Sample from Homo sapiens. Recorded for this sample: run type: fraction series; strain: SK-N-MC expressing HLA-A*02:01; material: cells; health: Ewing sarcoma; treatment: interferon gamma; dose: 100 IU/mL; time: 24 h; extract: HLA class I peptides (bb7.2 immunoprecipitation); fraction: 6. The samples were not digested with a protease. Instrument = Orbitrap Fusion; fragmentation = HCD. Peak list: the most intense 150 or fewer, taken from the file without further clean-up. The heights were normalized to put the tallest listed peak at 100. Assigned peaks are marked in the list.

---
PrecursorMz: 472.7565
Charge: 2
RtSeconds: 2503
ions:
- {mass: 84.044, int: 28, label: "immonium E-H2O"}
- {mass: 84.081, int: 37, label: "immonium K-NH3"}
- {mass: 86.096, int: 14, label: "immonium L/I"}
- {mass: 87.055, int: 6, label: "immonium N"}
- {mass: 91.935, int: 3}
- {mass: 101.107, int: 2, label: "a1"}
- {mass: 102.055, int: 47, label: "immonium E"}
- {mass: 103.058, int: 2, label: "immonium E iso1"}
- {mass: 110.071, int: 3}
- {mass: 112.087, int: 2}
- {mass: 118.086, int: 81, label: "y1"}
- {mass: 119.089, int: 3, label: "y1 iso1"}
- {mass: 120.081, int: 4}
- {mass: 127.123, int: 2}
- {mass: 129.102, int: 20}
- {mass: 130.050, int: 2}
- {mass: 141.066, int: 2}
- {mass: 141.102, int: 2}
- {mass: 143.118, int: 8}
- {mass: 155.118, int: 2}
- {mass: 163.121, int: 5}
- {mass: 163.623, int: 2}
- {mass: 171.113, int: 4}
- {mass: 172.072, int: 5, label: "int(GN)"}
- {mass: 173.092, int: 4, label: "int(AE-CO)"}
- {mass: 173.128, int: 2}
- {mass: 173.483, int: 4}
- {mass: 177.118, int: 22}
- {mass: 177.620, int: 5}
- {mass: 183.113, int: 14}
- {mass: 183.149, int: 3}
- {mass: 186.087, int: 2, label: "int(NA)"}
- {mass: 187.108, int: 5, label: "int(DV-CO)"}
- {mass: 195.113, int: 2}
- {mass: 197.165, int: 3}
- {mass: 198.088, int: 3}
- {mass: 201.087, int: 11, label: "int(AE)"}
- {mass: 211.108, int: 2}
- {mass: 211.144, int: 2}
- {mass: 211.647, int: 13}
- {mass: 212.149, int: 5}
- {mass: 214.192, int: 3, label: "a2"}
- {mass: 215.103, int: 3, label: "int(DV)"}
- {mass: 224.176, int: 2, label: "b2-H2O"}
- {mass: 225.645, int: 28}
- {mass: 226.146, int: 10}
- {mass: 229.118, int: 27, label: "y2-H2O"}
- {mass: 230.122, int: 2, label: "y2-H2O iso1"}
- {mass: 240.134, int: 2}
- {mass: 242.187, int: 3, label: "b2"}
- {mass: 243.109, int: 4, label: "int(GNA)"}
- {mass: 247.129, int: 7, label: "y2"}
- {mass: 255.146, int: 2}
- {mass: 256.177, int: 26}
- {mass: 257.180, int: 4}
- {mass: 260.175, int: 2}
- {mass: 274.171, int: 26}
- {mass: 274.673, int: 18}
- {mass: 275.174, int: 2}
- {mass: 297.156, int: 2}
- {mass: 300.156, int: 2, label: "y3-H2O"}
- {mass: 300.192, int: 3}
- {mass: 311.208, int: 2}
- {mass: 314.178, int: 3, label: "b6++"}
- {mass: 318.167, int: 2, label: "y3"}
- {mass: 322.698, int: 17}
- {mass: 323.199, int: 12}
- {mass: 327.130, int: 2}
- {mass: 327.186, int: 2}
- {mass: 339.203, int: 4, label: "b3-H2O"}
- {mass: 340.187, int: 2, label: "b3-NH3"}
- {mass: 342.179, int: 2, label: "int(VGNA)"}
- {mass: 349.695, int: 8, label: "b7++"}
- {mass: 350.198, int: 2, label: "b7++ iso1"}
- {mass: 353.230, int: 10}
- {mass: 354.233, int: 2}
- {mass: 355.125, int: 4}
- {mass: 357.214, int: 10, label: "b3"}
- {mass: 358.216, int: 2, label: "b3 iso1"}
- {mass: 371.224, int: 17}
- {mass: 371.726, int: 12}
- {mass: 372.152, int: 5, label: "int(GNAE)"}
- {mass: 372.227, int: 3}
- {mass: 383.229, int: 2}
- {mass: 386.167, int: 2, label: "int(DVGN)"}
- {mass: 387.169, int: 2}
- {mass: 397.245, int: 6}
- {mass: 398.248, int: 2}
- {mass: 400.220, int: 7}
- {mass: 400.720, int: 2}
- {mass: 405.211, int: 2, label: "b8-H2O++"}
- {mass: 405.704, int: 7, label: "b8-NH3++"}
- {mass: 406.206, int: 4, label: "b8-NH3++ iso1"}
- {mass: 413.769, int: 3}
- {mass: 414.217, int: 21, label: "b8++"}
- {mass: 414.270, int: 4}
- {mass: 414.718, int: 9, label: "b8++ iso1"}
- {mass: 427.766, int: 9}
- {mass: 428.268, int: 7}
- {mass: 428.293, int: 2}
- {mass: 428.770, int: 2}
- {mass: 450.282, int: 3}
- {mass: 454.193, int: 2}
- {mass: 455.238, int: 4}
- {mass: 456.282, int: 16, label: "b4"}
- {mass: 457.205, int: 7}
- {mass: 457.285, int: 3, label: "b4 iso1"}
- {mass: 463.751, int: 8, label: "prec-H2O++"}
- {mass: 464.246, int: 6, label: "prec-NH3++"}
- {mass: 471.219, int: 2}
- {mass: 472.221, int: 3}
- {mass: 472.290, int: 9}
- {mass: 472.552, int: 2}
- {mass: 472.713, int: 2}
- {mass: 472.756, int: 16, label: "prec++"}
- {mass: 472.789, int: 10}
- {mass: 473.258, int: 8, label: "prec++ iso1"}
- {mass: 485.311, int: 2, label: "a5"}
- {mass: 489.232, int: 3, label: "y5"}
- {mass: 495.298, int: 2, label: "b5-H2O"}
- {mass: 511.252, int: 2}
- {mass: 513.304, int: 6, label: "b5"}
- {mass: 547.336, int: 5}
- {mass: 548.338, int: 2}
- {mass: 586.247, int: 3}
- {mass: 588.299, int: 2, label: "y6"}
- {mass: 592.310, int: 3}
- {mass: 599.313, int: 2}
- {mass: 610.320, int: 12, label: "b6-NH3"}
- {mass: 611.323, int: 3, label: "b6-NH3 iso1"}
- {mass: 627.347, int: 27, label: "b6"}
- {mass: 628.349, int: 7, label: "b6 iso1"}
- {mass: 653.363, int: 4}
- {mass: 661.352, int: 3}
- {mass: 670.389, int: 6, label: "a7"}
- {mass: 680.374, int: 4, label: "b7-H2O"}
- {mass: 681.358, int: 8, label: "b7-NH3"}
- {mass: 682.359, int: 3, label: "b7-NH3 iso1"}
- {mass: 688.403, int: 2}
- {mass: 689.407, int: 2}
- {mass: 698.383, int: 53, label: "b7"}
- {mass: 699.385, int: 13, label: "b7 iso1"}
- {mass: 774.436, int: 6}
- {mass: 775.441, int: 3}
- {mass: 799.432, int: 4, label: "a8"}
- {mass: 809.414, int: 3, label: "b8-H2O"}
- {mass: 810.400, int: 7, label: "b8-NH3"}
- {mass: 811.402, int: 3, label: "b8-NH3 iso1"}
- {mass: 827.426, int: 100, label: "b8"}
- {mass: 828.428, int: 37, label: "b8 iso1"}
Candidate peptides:
* KLDVGNAEV (prob. 0.99)
Formula: C40H69N11O15; Intensity explained: 61%; Backbone bonds with an ion: 7 of 8; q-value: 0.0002; Protein match: B-cell receptor-associated protein 31 (BCAP31, P51572); Organism: Homo sapiens; Neutral mass: 943.498 Da
Probably mixed in: RVPPPPPIA (2+, m/z 472.29): b2 = 256.177, y3 = 300.192, b3 = 353.230, y4 = 397.245, b4 = 450.282, b5 = 547.336, y7 = 688.403